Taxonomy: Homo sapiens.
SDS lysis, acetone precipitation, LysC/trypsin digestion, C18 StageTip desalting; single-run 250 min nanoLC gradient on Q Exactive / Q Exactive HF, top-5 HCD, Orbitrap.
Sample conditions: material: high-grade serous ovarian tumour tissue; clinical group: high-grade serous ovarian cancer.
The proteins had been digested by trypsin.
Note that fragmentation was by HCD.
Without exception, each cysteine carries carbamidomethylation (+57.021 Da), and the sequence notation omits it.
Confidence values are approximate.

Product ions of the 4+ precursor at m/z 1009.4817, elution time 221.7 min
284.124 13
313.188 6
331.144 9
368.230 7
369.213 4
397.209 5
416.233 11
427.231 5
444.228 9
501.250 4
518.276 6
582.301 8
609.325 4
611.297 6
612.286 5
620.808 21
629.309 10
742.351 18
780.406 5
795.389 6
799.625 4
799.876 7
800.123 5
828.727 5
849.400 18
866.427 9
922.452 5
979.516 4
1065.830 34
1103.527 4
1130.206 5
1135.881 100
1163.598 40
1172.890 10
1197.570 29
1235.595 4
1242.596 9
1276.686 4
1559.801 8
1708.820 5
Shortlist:
* AMAGLGQPLPQEELDAMIREADVDQDGRVNYEEFAR via the M+1 peak	0.90
Theoretical neutral mass: 4032.8946 Da; Explained intensity: 62%; Source protein: Calmodulin-like protein 5 (CALML5, Q9NZT1); Residues: 106-141; Observed mass: 4033.898 Da (M+1 peak); Order not fixed by the main ion series: A1-G4, P10-D15, A16-D22, V23-D24, Q25-D26, G27-R36
Peak assignments: y29^3 = 1135.881 | y27^3 = 1065.830 | y31^3 = 1197.570 | y10^2 = 620.808 | y12^2 = 742.351 | y14^2 = 849.400 | a5 = 416.233 | b7 = 629.309 | b5 = 444.228 | y21^2 = 1242.596 | b4 = 331.144 | b7-H2O = 611.297 | b7-NH3 = 612.286 | y21^3 = 828.727 | y28^3 = 1103.527 | b6 = 501.250